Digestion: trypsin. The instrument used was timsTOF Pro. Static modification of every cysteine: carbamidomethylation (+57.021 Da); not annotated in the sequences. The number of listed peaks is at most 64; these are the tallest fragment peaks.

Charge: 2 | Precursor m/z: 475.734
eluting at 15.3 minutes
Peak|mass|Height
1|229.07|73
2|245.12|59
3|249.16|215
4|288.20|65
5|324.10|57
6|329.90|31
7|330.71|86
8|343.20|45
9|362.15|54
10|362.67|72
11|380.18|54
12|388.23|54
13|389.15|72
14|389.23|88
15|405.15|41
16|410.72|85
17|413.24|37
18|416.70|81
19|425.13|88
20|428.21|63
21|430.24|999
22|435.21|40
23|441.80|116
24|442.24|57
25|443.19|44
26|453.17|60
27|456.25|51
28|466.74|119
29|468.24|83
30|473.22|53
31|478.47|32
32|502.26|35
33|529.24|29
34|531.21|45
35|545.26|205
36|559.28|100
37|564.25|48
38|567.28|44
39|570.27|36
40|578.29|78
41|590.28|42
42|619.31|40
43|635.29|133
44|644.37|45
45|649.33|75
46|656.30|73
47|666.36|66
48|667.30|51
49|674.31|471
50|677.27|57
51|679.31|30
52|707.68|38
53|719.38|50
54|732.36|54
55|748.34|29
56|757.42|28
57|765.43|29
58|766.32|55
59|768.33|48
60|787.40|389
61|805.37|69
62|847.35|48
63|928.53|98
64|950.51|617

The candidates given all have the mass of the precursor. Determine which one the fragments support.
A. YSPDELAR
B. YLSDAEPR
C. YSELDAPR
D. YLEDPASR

D, namely YLEDPASR. The b and y ion matches total 1 for A, 2 for B, 1 for C and 4 for D.

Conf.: 99%
Peak assignments: y2-NH3 = 245.12, a2 = 249.16, y4 = 430.24, y5 = 545.26, y6-H2O = 656.30, y6 = 674.31, y7 = 787.40